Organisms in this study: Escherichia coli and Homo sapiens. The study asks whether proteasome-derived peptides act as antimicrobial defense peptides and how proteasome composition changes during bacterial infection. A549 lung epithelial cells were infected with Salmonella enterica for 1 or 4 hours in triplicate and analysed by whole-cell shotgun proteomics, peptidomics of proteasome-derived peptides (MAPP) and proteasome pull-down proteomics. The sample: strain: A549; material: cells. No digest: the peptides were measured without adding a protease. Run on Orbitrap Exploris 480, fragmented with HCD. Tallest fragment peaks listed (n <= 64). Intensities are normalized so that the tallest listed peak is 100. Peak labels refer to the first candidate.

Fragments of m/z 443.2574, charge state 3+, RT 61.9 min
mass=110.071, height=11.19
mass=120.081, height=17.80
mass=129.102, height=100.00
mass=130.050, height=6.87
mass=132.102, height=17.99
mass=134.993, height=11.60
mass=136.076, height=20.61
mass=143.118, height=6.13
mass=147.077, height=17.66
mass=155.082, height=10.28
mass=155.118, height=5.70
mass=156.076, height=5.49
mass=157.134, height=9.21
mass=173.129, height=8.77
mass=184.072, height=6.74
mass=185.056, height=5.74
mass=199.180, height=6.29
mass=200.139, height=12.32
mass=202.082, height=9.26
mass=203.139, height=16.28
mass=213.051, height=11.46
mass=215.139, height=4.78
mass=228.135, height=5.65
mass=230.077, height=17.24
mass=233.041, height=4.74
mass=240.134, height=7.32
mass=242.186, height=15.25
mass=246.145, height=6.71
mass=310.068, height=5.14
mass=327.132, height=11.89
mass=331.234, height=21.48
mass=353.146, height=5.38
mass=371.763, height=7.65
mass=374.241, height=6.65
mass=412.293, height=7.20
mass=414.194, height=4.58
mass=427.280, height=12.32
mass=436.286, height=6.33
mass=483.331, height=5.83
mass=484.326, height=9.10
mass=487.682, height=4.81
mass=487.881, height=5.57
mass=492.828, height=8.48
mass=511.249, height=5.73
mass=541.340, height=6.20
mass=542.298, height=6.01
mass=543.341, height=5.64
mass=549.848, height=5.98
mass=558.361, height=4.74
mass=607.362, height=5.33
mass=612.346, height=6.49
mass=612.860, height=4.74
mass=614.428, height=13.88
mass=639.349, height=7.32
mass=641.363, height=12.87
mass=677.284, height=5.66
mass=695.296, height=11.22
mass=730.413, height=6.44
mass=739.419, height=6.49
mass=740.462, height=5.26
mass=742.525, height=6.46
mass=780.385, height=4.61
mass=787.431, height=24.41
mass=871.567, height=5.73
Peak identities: 132.102 (y1) | 202.082 (a2) | 203.139 (y2) | 213.051 (b2-NH3) | 230.077 (b2) | 331.234 (y3) | 371.763 (y7 2+) | 412.293 (KGLL internal) | 427.280 (y8-H2O 2+) | 436.286 (y8 2+) | 492.828 (y9 2+) | 541.340 (y10-NH3 2+) | 549.848 (y10 2+) | 607.362 (y11 2+) | 614.428 (y6) | 742.525 (y7) | 871.567 (y8)
Leading candidate: NDNLEKGLLKAL, 0.99
Modified residues: none | Molecular formula: C58H102N16O19 | Theoretical neutral mass: 1326.7507 Da | Error: -0.3 ppm | Share of listed intensity explained: 27% | Cleavages seen: 9 of 11 | Protein: Chloride intracellular channel protein 1 (CLIC1, O00299) | Protein's organism: Homo sapiens | Precursor neutral mass: 1326.750 Da | Order not shown by the fragments: G7-L9